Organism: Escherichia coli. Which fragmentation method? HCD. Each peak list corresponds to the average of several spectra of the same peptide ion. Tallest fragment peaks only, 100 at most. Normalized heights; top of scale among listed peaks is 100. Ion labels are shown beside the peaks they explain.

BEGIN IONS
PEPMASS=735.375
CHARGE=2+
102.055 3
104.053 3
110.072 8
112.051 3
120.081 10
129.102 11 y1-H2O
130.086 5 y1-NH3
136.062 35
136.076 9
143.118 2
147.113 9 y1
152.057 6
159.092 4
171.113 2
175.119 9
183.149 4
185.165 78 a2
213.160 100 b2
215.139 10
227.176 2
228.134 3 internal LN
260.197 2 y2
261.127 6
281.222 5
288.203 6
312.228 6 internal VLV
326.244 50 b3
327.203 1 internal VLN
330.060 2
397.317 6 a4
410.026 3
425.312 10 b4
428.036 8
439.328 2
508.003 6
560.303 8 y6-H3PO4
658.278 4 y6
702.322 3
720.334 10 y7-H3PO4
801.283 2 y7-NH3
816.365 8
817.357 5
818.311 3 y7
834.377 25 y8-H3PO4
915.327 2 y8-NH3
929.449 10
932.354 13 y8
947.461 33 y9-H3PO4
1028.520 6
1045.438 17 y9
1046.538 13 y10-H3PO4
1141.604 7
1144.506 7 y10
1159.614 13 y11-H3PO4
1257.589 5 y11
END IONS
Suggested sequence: LVLVLNC(cam)GSS(ph)SLK
Conf.: about even
Not ruled out: LVLVLNC(cam)GS(ph)SSLK (less likely); LVLVLNC(cam)GSSS(ph)LK (less likely)
From protein: Acetate kinase (ackA, P0A6A3)